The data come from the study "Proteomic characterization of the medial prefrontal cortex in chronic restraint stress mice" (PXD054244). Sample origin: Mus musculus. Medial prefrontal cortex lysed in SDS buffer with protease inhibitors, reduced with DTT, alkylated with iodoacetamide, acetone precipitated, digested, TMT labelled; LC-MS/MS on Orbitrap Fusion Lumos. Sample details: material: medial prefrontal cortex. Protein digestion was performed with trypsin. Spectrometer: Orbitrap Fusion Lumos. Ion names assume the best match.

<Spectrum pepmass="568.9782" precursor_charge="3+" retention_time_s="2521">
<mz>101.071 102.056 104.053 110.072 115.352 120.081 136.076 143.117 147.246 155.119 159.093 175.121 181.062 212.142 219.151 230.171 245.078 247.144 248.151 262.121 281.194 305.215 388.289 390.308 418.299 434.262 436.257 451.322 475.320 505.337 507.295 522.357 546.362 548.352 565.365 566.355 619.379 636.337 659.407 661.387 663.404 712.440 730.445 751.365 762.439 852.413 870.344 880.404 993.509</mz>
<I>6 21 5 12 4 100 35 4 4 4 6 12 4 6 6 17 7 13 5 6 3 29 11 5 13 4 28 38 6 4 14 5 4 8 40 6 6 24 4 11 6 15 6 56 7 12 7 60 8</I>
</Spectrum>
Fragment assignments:
* 102.06 = immonium E
* 104.05 = immonium M
* 120.08 = immonium F
* 245.08 = internal-ED
* 262.12 = internal-FN
* 305.22 = cleaved tag
* 436.26 = b1
* 451.32 = y1
* 507.30 = b2
* 565.37 = y2
* 636.34 = b3
* 712.44 = y3
* 751.37 = b4
* 852.41 = a5
* 880.40 = b5
Sequence: (+304.21)-MAEDELFNK(+304.21)
Confidence: very strong, 99%
Modifications: a TMTpro tag on the N-terminus and a TMTpro tag on K9; Mass error: +4.6 ppm; Backbone bonds with an ion: 8 of 8; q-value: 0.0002; Organism: Mus musculus; Neutral mass: 1703.913 Da; Residues whose order the peaks leave open: none